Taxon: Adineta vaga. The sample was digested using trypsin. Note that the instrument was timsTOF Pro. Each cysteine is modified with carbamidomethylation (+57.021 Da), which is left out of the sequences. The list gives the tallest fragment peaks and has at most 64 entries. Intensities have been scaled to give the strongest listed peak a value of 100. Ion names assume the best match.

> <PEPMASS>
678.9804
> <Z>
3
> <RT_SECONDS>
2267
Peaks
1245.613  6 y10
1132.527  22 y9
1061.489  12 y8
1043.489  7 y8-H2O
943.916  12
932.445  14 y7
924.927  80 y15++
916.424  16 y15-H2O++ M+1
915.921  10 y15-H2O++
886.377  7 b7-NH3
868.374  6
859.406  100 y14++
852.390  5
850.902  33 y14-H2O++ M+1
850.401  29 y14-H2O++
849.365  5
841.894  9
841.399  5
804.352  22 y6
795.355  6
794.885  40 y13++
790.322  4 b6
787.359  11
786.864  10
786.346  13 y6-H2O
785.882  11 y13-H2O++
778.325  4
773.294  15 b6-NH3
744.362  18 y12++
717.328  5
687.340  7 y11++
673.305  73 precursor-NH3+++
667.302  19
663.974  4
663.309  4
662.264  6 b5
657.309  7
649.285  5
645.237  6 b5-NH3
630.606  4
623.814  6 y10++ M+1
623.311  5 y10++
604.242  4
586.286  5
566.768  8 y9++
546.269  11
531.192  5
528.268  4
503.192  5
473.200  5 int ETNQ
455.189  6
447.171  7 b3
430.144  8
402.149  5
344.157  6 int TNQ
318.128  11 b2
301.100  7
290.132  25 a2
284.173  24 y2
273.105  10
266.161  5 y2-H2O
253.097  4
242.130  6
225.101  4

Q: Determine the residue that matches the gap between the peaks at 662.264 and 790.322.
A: The spacing comes out at 128.058. That corresponds to glutamine (Q), residue mass 128.059.

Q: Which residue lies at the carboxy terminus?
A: K, lysine.

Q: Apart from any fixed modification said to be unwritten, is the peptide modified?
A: No, nothing to report.

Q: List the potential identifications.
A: WMETNQLAEKDEFEHK 0.99

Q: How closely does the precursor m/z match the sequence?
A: The computed m/z is 678.9790; the error is therefore +2.0 ppm.

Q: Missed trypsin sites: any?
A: 1 missed: after K10.

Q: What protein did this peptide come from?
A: Heat shock protein 70 (EDS130_LOCUS9429, A0A813Z5V3, Adineta ricciae), residues 581 to 596 (shared; other genes: 1).